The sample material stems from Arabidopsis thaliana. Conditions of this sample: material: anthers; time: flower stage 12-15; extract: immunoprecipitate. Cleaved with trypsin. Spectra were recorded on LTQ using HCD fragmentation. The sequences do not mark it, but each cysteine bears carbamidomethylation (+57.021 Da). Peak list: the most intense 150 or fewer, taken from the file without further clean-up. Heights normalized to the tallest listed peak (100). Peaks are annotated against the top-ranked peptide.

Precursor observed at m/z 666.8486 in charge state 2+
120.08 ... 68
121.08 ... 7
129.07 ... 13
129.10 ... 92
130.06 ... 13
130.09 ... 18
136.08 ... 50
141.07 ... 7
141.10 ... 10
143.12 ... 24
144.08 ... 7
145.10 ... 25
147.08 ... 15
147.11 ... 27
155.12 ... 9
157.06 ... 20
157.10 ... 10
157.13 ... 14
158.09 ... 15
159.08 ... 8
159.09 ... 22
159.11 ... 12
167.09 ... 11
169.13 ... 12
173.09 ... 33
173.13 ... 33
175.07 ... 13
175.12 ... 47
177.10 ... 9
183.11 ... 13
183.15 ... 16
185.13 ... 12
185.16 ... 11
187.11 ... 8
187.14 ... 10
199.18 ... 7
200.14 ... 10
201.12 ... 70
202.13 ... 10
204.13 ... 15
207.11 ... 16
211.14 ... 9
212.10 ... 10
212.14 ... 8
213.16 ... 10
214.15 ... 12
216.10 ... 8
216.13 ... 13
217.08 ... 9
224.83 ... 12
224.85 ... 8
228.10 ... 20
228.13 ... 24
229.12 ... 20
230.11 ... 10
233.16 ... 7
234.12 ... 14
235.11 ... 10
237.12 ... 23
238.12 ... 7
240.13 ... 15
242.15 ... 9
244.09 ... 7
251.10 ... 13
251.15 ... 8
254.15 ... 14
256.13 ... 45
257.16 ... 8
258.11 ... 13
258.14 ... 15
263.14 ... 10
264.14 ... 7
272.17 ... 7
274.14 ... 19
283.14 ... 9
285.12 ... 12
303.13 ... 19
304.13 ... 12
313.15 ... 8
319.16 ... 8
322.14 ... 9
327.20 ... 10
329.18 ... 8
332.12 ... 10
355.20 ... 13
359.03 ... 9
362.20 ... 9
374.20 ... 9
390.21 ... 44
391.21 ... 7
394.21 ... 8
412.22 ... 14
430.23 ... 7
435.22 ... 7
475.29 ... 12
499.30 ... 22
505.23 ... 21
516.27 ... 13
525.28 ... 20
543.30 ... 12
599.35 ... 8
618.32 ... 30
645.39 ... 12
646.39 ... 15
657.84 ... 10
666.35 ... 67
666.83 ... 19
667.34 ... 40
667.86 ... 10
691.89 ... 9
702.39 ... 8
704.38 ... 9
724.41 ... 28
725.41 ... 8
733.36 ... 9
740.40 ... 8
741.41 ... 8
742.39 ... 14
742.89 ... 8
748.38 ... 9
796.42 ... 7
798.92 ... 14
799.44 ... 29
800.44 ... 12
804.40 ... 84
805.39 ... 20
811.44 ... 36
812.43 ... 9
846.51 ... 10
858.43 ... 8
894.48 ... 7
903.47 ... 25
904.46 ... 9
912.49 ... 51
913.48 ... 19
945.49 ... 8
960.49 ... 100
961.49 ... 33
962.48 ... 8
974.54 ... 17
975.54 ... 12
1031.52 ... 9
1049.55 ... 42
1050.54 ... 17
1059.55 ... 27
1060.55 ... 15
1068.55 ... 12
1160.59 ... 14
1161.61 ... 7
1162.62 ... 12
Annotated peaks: 175.12: y1 +R | 390.21: y4 +AGS | 505.23: y5 +D | 618.32: y6 +I | 804.40: y7 +W | 903.47: y8 +V | 960.49: y9 +G | 1059.55: y10 +V | 1160.59: y11 +T | 173.09: b2 +TA | 274.14: b3 +T | 430.23: b5 +VG | 158.09: y1-NH3 | 256.13: b3-H2O | 355.20: b4-H2O | 412.22: b5-H2O | 145.10: a2 | 657.84: p-H2O++ | 216.10: internal-AGS | 240.13: internal-TVG-H2O | 244.09: internal-DAG | 258.14: internal-TVG | 329.18: internal-ATVG | 159.09: immonium W | 391.21: y4 M+1 | 961.49: y9 M+1 | 962.48: y9 M+2 | 1060.55: y10 M+1
Top candidate: TATVGVWIDAGSR
ID confidence: 99%
Elemental formula: C58H93N17O19; Intensity explained: 27%; Cleavages seen: 9 of 12; Residues the ladder does not order: T1-A2, A10-S12